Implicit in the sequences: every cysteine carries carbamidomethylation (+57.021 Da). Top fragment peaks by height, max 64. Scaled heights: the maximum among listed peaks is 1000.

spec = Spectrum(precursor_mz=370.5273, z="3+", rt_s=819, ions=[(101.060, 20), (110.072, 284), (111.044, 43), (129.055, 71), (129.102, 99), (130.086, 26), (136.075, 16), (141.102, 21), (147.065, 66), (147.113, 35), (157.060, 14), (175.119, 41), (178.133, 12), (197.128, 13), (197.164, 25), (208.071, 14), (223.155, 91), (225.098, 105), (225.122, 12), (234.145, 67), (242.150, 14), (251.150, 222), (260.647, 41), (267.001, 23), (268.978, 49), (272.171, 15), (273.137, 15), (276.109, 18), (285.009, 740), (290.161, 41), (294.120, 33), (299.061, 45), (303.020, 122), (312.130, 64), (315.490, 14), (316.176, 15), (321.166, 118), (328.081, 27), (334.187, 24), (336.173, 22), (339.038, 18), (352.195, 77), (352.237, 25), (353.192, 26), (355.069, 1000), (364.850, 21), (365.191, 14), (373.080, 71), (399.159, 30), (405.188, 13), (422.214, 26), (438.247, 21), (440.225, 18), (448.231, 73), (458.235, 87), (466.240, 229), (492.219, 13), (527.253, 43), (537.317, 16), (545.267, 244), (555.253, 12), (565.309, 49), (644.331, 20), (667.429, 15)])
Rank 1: HLTNVSSHSK
Assignment confidence: 99%
Error: -2.2 ppm
Bond coverage: 7 of 9
Source protein: Rho GTPase-activating protein 10 (Arhgap10, Q6Y5D8)
Precursor neutral mass: 1108.560 Da
Residues whose order the peaks leave open: H1-L2, S7-H8
Peak annotations: immonium H (110.072), y1-H2O+ (129.102), y1-NH3+ (130.086), y1+ (147.113), a2+ (223.155), y2+ (234.145), b2+ (251.150), y5++ (273.137), SSH-H2O internal (294.120), SSH internal (312.130), b3-H2O+ (334.187), b3+ (352.195), y3-H2O+ (353.192), precursor-NH3+++ (364.850), SSHS internal (399.159), a4+ (438.247), y4-H2O+ (440.225), b4-H2O+ (448.231), y4+ (458.235), b4+ (466.240), y5-H2O+ (527.253), a5+ (537.317), y5+ (545.267), b5+ (565.309), y6+ (644.331)

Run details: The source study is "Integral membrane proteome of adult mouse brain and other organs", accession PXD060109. The sample was prepared from Mus musculus. The sample: genotype: wild type; material: bladder; extract: integral membrane fraction (carbonate-extracted); time: adult. Enzyme: trypsin.